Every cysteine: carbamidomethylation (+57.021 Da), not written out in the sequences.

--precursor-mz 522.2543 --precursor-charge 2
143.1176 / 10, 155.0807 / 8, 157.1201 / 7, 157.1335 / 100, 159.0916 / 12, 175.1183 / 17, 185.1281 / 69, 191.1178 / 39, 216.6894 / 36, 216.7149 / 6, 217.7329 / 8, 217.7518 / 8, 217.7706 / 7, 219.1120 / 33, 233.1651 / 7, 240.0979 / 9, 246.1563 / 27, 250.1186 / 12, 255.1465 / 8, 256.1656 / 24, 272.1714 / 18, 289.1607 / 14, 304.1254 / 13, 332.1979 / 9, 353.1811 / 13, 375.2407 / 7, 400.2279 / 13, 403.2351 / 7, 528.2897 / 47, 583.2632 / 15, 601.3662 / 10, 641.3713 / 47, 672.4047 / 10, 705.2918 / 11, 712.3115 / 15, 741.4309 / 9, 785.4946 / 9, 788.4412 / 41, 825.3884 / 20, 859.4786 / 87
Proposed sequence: FALEMYNR (almost certain)
Mods: none; Matched intensity: 19%; Backbone bonds with an ion: 5 of 7; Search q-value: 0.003; From protein: Cathepsin F (CTSF, Q0VCU3); Position in protein: 45-52; Organism: Bos taurus; Neutral mass: 1042.494 Da
Fragment assignments: y1 (175.1183), a2 (191.1178), b2 (219.1120), y2 (289.1607), b3 (332.1979), y4 (583.2632), y5 (712.3115), y6 (825.3884)
Probable co-eluting peptide: AIAFLQQPR (2+, m/z 522.30): b2 (185.1281), b3 (256.1656), y2 (272.1714), y3 (400.2279), b4 (403.2351), y4 (528.2897), y5 (641.3713), y6 (788.4412), y7 (859.4786)

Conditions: Taxonomy: Bos taurus. Enzyme used for proteolysis: trypsin. Instrument: Q Exactive HF; fragmentation: HCD.